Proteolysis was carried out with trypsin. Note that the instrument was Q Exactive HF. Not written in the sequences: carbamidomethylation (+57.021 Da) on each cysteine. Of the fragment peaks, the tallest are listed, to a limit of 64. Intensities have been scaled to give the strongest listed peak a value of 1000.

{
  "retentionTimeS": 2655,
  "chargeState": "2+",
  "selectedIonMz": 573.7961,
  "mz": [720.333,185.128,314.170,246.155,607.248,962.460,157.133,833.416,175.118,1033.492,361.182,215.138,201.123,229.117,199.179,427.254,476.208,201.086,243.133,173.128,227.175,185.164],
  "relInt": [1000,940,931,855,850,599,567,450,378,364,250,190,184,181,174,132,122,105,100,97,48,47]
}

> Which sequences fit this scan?
IAELLMDDAR
P(correct): 0.99
Competing matches: nothing close

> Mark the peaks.
720.33 y6, 185.13 b2, 314.17 b3, 246.16 y2, 607.25 y5, 962.46 y8, 157.13 a2, 833.42 y7, 175.12 y1, 1033.49 y9, 361.18 y3, 215.14 EL-CO internal, 199.18 LL-CO internal, 427.25 b4, 476.21 y4, 201.09 AE internal, 243.13 EL internal, 227.18 LL internal

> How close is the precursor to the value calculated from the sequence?
The calculated m/z equals 573.7948; accordingly, the error equals +2.3 ppm.

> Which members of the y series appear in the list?
y1, y2, y3, y4, y5, y6, y7, y8 and y9.